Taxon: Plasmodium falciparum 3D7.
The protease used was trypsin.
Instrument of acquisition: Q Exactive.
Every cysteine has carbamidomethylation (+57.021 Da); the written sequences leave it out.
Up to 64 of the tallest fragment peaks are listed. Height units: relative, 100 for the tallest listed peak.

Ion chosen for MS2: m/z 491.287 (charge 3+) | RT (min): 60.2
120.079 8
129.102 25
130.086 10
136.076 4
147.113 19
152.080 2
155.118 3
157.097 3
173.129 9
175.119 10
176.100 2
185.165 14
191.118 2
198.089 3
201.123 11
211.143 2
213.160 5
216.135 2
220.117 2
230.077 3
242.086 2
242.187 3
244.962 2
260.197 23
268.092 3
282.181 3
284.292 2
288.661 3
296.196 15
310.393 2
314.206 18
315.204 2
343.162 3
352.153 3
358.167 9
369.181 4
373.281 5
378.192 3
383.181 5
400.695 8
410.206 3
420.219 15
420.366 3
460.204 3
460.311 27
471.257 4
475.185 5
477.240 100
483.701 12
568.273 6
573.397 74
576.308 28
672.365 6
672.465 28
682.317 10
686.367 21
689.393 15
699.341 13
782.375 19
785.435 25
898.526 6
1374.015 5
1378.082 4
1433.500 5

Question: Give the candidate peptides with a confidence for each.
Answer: KNDLNNTVLSILK - 99%

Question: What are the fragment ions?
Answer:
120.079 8 ?
129.102 25 y1-H2O
130.086 10 y1-NH3
136.076 4 ?
147.113 19 y1
152.080 2 ?
155.118 3 ?
157.097 3 ?
173.129 9 ?
175.119 10 ?
176.100 2 ?
185.165 14 ?
191.118 2 ?
198.089 3 ?
201.123 11 ?
211.143 2 ?
213.160 5 ?
216.135 2 ?
220.117 2 ?
230.077 3 ?
242.086 2 ?
242.187 3 y2-H2O
244.962 2 ?
260.197 23 y2
268.092 3 ?
282.181 3 ?
284.292 2 ?
288.661 3 ?
296.196 15 int. TVL-H2O
310.393 2 ?
314.206 18 int. TVL
315.204 2 ?
343.162 3 int. NDL
352.153 3 ?
358.167 9 ?
369.181 4 ?
373.281 5 y3
378.192 3 ?
383.181 5 ?
400.695 8 b7^2
410.206 3 ?
420.219 15 ?
420.366 3 ?
460.204 3 ?
460.311 27 y4
471.257 4 b4
475.185 5 ?
477.240 100 ?
483.701 12 ?
568.273 6 b5-NH3
573.397 74 y5
576.308 28 ?
672.365 6 ?
672.465 28 y6
682.317 10 b6-NH3
686.367 21 ?
689.393 15 ?
699.341 13 b6
782.375 19 b7-H2O
785.435 25 ?
898.526 6 ?
1374.015 5 ?
1378.082 4 ?
1433.500 5 ?
Looks chimeric with: SKIDEIVLVGGSTR, charge 3, m/z 491.95; its peaks: y1 175.119, b2 216.135, y4 420.219, y5 477.240, y6 576.308, b6 686.367, y7 689.393, b7 785.435, b8 898.526